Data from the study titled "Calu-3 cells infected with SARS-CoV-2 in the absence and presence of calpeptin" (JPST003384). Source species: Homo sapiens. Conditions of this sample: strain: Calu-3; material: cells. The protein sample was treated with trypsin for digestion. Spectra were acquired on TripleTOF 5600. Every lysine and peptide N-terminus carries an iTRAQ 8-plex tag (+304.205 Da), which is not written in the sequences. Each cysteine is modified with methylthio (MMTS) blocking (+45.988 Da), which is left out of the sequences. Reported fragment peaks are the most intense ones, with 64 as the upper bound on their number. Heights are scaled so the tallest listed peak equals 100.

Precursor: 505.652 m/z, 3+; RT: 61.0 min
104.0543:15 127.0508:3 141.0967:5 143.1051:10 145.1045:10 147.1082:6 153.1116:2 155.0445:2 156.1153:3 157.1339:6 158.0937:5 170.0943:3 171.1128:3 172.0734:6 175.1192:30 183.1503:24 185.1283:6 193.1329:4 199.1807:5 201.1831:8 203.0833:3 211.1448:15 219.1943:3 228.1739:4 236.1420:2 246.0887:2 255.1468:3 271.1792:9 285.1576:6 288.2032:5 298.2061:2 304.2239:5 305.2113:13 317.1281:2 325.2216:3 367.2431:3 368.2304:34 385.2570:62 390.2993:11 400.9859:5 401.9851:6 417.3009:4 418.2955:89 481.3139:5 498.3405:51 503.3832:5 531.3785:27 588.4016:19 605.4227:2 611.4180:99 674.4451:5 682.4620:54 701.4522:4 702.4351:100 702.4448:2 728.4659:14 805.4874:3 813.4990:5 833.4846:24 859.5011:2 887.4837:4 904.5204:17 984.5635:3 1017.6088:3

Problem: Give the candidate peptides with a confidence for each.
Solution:
  LIGNMALLPIR (confidence 99%)

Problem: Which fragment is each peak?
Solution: 611.4180 (y5); 418.2955 (b1); 385.2570 (y3); 682.4620 (y6); 498.3405 (y4); 368.2304 (y3-NH3); 175.1192 (y1); 531.3785 (b2); 833.4846 (b5); 183.1503 (int(LP-CO)); 588.4016 (b3); 904.5204 (b6); 104.0543 (immonium M); 211.1448 (int(LP)); 305.2113 (whole tag); 390.2993 (a1); 271.1792 (y2-NH3); 172.0734 (int(GN)); 285.1576 (int(IGN)); 185.1283 (int(AL)); 157.1339 (int(AL-CO)); 288.2032 (y2); 481.3139 (y4-NH3); 674.4451 (a4); 158.0937 (y1-NH3); 813.4990 (y7); 503.3832 (a2); 887.4837 (b6-NH3); 193.1329 (y3++); 984.5635 (y9); 1017.6088 (b7); 367.2431 (y3-H2O); 805.4874 (a5); 171.1128 (int(IG)); 203.0833 (int(MA)); 246.0887 (int(NM)); 317.1281 (int(NMA)); 702.4448 (b4)

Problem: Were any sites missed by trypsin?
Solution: It has none.

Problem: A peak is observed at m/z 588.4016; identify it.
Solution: The ion b3 gives the peak at m/z 588.4016; it corresponds to the first 3 residues (LIG), charge 1+.